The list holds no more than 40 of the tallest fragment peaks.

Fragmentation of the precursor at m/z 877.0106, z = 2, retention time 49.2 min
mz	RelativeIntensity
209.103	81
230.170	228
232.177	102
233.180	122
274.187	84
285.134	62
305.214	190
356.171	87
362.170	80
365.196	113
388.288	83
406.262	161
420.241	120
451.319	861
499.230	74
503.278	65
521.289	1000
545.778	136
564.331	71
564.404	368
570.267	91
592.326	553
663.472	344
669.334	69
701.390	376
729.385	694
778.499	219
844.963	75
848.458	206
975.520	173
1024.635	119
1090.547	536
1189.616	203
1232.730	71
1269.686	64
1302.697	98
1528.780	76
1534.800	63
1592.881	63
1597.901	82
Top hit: [+304.2071]-TDAHFVDVIK[+304.2071]
How sure: 0.99
Competing matches: none
Modified residues: a TMTpro tag on the N-terminus and a TMTpro tag on K10
Molecular formula: C68[13C]14H131N15[15N]4O22
Monoisotopic mass: 1752.0067 Da
Mass error: -0.0 ppm
Backbone bonds with an ion: 8 of 9
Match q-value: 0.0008
Protein: Adenylate cyclase type 9 (Adcy9, M0R5U4)
Fragment annotation:
451.319  y1
564.404  y2
663.472  y3
778.499  y4
1024.635  y6
1232.730  y8
406.262  b1
521.289  b2
592.326  b3
729.385  b4
975.520  b6
1090.547  b7
545.778  b7(2+)
1189.616  b8
1302.697  b9
503.278  b2-H2O
564.331  a3
701.390  a4
209.103  internal-AH
285.134  internal-HF
356.171  internal-AHF
362.170  internal-FVD
499.230  internal-HFVD
305.214  intact tag

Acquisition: Sample from Rattus norvegicus. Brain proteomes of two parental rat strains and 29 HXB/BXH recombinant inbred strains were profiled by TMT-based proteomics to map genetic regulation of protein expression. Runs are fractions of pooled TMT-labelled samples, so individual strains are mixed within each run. The sample: material: whole brain. Digest: trypsin. Spectra from Orbitrap Fusion, fragmentation method HCD.